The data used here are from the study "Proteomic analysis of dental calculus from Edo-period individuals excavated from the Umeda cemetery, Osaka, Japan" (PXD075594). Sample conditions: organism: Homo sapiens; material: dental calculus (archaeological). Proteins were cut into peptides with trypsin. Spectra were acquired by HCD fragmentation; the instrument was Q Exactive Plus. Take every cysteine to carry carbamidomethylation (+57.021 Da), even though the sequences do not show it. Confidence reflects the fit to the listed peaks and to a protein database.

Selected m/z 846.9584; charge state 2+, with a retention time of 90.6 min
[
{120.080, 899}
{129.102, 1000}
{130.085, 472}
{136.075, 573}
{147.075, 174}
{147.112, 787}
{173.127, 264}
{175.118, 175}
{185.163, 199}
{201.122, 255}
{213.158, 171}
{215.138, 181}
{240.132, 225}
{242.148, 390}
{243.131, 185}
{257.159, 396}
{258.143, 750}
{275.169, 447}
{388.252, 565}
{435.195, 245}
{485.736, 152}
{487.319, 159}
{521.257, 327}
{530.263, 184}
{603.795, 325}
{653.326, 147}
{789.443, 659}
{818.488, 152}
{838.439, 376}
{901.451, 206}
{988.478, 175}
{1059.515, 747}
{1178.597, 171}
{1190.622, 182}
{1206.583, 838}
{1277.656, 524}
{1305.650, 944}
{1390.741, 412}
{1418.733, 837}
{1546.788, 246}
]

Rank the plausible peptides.
DYRPQQISAFVLQK (prob. 0.99)

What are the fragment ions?
Imm-F 120.080, y1-H2O 129.102, y1-NH3 130.085, Imm-Y 136.075, y1 147.112, internal IS-CO 173.127, internal VL-CO 185.163, internal IS 201.122, internal VL 213.158, internal QI 242.148, y2-H2O 257.159, y2-NH3 258.143, y2 275.169, y3 388.252, b3 435.195, b8-H2O++ 485.736, y4 487.319, b9-H2O++ 521.257, b9++ 530.263, b10++ 603.795, b11++ 653.326, y13++ 789.443, precursor-NH3++ 838.439, b7 901.451, b8 988.478, b9 1059.515, b10 1206.583, a11 1277.656, b11 1305.650, a12 1390.741, b12 1418.733, b13 1546.788

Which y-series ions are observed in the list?
y1, y2, y3, y4 and y13.